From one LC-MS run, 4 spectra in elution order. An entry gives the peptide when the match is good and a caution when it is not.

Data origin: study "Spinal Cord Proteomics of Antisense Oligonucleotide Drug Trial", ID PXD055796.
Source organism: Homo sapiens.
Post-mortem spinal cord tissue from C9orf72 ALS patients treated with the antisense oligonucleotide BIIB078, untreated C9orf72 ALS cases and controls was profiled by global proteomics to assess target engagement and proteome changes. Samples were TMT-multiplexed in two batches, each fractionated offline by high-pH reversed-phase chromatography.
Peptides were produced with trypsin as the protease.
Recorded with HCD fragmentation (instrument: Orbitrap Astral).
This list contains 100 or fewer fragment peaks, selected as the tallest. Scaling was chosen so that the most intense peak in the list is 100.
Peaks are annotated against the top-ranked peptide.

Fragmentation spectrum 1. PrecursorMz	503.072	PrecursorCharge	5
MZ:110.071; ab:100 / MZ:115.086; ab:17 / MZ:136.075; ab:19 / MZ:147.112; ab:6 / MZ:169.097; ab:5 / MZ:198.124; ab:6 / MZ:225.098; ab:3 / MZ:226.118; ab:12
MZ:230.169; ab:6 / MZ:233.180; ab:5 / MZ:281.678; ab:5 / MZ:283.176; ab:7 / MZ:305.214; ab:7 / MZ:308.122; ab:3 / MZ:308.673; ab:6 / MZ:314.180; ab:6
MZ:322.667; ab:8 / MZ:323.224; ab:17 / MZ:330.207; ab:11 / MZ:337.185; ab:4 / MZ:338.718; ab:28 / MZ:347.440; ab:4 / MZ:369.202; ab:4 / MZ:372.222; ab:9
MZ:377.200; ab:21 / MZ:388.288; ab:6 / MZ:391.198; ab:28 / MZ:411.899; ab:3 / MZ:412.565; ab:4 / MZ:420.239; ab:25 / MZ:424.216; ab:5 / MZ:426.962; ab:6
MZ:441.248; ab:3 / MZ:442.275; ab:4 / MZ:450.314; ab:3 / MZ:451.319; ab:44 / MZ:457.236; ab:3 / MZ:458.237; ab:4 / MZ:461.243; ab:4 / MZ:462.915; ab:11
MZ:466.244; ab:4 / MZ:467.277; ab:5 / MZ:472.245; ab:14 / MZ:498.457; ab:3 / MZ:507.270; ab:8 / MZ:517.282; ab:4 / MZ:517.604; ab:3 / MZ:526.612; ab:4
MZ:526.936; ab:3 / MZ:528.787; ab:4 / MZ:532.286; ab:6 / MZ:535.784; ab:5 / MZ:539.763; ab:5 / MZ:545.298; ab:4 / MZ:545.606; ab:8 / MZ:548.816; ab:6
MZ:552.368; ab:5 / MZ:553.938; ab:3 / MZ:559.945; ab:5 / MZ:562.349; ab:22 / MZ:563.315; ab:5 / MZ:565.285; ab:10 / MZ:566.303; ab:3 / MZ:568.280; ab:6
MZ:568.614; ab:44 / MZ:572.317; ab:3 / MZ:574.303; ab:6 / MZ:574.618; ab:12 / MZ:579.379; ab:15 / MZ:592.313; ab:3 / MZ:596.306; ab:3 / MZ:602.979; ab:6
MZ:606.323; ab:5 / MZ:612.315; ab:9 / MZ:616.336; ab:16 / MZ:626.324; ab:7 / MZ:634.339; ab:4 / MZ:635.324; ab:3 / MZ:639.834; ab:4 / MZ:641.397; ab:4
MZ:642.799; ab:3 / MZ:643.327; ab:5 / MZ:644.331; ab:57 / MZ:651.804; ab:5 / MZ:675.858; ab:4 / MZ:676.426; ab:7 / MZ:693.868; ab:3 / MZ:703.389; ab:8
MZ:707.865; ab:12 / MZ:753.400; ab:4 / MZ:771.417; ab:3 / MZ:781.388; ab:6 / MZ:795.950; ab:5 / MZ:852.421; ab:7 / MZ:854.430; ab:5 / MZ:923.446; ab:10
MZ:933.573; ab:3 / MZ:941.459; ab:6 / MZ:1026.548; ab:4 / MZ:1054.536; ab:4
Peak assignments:
451.319 → y1 +K[+304.2071]
579.379 → y2 +Q
676.426 → y3 +P
338.718 → y3^2+
933.573 → y6 +GSL
548.816 → y7^2+ +Y
411.899 → y8^3+ +H
703.389 → y10^2+ +TA
545.298 → y12^3+ +AR[+0.9840]
420.239 → b1 +[+304.2071]-D
507.270 → b2 +S
644.331 → b3 +H
322.667 → b3^2+
781.388 → b4 +H
391.198 → b4^2+
639.834 → b9^2+
526.936 → b11^3+ +HY
562.349 → y2-NH3
281.678 → y2-NH3^2+
330.207 → y3-NH3^2+
626.324 → b3-H2O
466.244 → b6-H2O^2+
616.336 → a3
169.097 → int PA
198.124 → int PQ-CO
225.098 → int SH
226.118 → int PQ
308.122 → int YGS
635.324 → int PAR[+0.9840]TAH
110.071 → imm H
136.075 → imm Y
305.214 → intact tag
Candidate: [+304.2071]-DSHHPAR[+0.9840]TAHYGSLPQK[+304.2071] [55%]; else [+304.2071]-DSHHPARTAHYGSLPQK[+304.2071] as its M+1 isotope [25%]
Either deamidation, or the instrument picked a heavier isotope.

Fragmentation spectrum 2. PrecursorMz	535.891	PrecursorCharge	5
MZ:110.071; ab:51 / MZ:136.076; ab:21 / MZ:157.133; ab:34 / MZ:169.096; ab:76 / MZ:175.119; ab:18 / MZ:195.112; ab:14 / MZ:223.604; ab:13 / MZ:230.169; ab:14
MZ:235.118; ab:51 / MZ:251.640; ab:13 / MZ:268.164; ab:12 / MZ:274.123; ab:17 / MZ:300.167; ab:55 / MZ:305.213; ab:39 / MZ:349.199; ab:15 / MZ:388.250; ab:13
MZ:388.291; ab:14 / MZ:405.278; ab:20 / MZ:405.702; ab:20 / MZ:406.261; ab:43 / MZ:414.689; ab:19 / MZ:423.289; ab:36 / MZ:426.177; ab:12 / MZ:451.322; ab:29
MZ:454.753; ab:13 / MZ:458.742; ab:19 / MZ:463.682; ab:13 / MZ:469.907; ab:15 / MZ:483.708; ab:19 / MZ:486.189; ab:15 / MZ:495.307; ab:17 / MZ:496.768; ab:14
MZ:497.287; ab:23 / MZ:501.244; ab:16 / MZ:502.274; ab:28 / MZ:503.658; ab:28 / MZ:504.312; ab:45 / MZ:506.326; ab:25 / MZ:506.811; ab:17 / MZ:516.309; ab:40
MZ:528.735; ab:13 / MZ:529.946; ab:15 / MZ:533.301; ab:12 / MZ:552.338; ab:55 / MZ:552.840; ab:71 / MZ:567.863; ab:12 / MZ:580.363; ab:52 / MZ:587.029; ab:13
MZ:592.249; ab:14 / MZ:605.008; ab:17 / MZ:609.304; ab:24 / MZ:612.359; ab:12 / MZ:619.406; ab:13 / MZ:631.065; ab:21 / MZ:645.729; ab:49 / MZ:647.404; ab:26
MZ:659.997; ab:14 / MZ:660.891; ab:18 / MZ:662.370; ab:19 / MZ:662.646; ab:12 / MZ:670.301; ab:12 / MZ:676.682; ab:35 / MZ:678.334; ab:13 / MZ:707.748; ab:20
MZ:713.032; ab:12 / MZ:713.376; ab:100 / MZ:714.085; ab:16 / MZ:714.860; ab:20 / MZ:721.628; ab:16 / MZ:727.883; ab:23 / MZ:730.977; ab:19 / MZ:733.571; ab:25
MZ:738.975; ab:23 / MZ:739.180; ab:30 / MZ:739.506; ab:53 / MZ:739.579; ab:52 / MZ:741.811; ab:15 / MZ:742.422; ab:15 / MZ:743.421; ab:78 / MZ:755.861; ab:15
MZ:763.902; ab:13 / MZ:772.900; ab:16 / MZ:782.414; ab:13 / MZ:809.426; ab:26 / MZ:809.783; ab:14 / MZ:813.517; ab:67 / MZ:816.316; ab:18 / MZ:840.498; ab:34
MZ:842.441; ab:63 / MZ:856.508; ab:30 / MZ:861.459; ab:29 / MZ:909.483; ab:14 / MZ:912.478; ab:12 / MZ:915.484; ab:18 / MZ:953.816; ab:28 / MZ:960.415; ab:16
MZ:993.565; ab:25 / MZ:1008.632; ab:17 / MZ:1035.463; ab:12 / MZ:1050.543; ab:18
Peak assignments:
451.322 → y1 +K[+304.2071]
580.363 → y2 +E
743.421 → y3 +Y
856.508 → y4 +I
993.565 → y5 +H
497.287 → y5^2+
842.441 → y11^2+
676.682 → y14^3+ +AIC[+57.0215]
406.261 → b1 +[+304.2071]-T
647.404 → b3 +QI
727.883 → y9-H2O^2+
516.309 → b2-H2O
813.517 → b5-H2O
506.326 → a2
619.406 → a3
592.249 → int PNNHE
110.071 → imm H
136.076 → imm Y
305.213 → intact tag
Candidate: [+304.2071]-TQIAIC[+57.0215]PNNHEVHIYEK[+304.2071] as its M+1 isotope [99%]
Protein match: Actin-related protein 2/3 complex subunit 1B (ARPC1B, O15143)
Taxon: Homo sapiens

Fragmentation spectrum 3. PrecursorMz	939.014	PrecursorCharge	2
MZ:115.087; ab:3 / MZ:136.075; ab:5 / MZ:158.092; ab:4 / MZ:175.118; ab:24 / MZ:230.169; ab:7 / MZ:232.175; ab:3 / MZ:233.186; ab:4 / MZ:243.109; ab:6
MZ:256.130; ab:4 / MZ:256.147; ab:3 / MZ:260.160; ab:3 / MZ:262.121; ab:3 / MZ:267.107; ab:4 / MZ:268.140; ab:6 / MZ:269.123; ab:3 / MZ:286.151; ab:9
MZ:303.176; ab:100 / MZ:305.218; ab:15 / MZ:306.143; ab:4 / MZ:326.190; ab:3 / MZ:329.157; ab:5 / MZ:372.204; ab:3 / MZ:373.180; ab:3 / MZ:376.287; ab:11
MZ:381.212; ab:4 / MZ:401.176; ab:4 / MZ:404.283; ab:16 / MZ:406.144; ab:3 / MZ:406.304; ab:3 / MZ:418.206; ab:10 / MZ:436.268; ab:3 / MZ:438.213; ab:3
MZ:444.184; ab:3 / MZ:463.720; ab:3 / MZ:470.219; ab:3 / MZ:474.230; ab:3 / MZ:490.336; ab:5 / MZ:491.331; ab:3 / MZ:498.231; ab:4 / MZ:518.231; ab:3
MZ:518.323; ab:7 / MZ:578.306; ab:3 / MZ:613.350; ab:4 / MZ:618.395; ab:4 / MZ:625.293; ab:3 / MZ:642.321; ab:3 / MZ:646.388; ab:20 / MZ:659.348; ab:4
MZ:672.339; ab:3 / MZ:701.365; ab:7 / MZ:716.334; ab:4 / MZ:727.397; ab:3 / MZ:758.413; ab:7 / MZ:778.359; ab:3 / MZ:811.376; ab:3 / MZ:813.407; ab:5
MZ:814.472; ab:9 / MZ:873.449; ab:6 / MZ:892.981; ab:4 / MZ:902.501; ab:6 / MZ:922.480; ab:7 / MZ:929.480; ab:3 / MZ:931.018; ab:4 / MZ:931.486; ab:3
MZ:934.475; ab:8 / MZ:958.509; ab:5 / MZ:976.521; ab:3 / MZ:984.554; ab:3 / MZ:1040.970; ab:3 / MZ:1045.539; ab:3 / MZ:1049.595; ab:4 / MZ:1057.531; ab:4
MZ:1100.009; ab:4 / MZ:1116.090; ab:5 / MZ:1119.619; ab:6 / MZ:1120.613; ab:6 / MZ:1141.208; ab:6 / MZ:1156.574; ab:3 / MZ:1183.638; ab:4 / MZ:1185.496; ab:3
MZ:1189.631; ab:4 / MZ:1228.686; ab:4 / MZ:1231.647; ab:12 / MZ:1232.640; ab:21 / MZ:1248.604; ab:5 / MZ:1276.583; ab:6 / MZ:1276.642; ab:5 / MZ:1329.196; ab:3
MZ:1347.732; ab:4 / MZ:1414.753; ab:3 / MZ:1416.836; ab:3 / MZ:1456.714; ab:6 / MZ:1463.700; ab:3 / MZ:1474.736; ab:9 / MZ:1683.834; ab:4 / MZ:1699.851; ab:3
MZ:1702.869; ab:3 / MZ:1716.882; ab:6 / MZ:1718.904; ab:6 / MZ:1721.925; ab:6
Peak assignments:
175.118 → y1 +R
303.176 → y3 +GA
418.206 → y4 +N[+0.9840]
659.348 → y6 +QL
758.413 → y7 +V
976.521 → y9 +FA
1231.647 → y12 +PAS
404.283 → b1 +[+304.2071]-V
518.323 → b2 +N
646.388 → b3 +Q
814.472 → b5 +PA
1119.619 → b8 +SFA
158.092 → y1-NH3
286.151 → y3-NH3
401.176 → y4-NH3
642.321 → y6-NH3
1045.539 → y10-H2O
1456.714 → y14-NH3
376.287 → a1
490.336 → a2
618.395 → a3
243.109 → int NQ
256.130 → int PAS
306.143 → int ASF
1120.613 → b8 isotope
Candidate: [+304.2071]-VNQPASFAVQLN[+0.9840]GAR [99%]
Protein match: Filamin-C (FLNC, Q14315)
Taxon: Homo sapiens

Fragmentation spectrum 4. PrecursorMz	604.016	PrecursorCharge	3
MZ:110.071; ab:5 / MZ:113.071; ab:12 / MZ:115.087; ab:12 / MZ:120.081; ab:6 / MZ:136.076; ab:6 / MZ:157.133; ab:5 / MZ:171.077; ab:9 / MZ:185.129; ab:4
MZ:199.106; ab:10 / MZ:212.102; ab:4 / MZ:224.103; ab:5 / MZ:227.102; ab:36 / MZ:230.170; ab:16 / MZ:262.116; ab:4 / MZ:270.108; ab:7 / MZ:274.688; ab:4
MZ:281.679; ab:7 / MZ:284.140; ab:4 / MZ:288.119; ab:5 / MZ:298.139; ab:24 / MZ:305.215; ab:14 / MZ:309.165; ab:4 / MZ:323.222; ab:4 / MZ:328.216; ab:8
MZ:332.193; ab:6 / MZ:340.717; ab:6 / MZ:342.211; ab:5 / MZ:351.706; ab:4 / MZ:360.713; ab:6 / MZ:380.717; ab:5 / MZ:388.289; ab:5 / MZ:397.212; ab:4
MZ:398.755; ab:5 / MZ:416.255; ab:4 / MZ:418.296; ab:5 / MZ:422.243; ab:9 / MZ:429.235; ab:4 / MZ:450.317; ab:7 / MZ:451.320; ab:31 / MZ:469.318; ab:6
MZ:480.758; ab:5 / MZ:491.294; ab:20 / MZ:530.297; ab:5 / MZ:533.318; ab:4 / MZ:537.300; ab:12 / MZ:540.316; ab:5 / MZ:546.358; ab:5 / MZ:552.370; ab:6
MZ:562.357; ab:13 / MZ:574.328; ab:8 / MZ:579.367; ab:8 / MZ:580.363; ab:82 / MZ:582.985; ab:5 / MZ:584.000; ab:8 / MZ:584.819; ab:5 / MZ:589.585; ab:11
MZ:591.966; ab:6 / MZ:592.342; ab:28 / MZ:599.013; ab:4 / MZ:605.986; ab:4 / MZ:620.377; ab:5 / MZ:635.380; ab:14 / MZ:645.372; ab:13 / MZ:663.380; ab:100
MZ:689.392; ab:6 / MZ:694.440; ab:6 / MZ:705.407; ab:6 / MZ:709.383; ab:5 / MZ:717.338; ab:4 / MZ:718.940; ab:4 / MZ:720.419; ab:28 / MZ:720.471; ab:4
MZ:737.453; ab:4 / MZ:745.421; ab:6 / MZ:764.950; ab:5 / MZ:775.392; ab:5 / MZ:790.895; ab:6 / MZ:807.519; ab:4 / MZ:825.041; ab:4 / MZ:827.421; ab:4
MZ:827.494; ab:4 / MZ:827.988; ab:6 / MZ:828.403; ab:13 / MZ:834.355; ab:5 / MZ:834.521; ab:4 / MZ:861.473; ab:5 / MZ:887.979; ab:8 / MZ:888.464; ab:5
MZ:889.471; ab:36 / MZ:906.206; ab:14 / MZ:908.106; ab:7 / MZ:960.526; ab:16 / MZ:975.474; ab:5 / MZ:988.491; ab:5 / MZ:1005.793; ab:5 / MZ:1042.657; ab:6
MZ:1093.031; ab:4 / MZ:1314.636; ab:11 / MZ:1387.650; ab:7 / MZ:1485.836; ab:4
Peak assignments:
451.320 → y1 +K[+304.2071]
580.363 → y2 +E
491.294 → b1 +[+304.2071]-W
592.342 → b2 +T
663.380 → b3 +A
889.471 → b5 +PE
562.357 → y2-H2O
281.679 → y2-H2O^2+
574.328 → b2-H2O
645.372 → b3-H2O
635.380 → a3
298.139 → int APE
305.215 → intact tag
Candidate: [+304.2071]-WTAPEALREK[+304.2071] as its M+1 isotope [90%]
Protein match: Tyrosine-protein kinase CSK (CSK, P41240)
Taxon: Homo sapiens